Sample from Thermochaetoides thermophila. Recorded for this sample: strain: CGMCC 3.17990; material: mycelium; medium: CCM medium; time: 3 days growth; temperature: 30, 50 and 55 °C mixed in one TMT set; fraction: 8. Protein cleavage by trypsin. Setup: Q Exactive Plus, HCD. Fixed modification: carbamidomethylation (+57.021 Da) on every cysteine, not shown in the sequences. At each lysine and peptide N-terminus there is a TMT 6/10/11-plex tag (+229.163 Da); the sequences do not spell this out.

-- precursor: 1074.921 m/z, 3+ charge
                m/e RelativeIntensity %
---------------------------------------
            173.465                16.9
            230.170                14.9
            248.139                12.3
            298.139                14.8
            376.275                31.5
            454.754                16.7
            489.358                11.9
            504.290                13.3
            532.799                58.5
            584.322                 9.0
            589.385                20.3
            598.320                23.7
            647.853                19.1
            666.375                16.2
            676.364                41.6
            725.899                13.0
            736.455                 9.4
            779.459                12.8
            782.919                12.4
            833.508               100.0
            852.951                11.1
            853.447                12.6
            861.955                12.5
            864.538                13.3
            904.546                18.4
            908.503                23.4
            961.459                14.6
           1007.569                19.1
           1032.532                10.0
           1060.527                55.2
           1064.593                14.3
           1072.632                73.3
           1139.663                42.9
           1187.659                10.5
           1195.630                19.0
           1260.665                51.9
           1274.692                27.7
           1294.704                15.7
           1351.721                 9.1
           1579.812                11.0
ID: VAEHLEVGMVGVNTGLISDPAAPFGGVK
Match probability: 99%
PTMs: only the fixed ones
Formula: C139[13C]8H238N34[15N]2O42S
Calculated mass: 3221.7524 Da
Matched intensity: 72%
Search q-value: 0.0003
Protein match: Succinate-semialdehyde dehydrogenase (CTHT_0073510, G0SHV5)
Location: 436-463
Species: Chaetomium thermophilum
Order not shown by the fragments: V1-H4, T14-G15, P20-A21, G25-V27
Fragment ions: 376.275 = y1 | 589.385 = y4 | 736.455 = y5 | 833.508 = y6 | 904.546 = y7 | 1072.632 = y9 | 1187.659 = y10 | 1274.692 = y11 | 666.375 = b4 | 779.459 = b5 | 908.503 = b6 | 454.754 = b6(2+) | 1007.569 = b7 | 504.290 = b7(2+) | 1064.593 = b8 | 532.799 = b8(2+) | 1195.630 = b9 | 598.320 = b9(2+) | 1294.704 = b10 | 647.853 = b10(2+) | 1351.721 = b11 | 676.364 = b11(2+) | 725.899 = b12(2+) | 782.919 = b13(2+) | 861.955 = b15(2+) | 852.951 = b15-H2O(2+) | 853.447 = b15-NH3(2+) | 230.170 = cleaved tag